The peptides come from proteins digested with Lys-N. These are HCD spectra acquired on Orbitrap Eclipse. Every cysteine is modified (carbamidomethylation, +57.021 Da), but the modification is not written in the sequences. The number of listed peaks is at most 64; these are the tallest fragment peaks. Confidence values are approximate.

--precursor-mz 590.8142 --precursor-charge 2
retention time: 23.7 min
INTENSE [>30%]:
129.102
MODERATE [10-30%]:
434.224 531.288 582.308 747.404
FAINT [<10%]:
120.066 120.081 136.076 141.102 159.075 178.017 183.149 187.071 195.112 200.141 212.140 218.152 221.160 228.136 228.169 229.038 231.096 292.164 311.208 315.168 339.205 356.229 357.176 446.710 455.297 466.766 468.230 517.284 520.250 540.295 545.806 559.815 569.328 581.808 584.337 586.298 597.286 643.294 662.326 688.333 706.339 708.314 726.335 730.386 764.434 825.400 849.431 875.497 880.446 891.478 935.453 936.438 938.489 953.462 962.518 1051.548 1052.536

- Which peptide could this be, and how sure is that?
  KVQVEYKGET
Est. probability: 0.99
Other candidates: none in contention

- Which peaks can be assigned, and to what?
  y1: 120.066
immonium Y: 136.076
b2: 228.169
y2-H2O: 231.096
int(KGE): 315.168
b3-NH3: 339.205
b3: 356.229
int(QVE): 357.176
y4: 434.224
b4: 455.297
b8^2+: 466.766
y8-H2O^2+: 468.230
b9^2+: 531.288
p-H2O^2+: 581.808
p-NH3^2+: 582.308
b5: 584.337
y5: 597.286
y6-H2O: 708.314
y6: 726.335
b6-NH3: 730.386
b6: 747.404
y7: 825.400
b7: 875.497
y8-H2O: 935.453
y8-NH3: 936.438
y8: 953.462
y9: 1052.536

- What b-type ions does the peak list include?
  b2, b3, b4, b5, b6, b7, b8 and b9.

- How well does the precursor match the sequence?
  Computed m/z 590.8141, giving +0.2 ppm error.

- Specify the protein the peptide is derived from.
  Heat shock-related 70 kDa protein 2 (HSPA2, P54652), residues 103 to 112 (shared; other genes: 1).

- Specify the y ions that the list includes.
  y1, y4, y5, y6, y7, y8 and y9.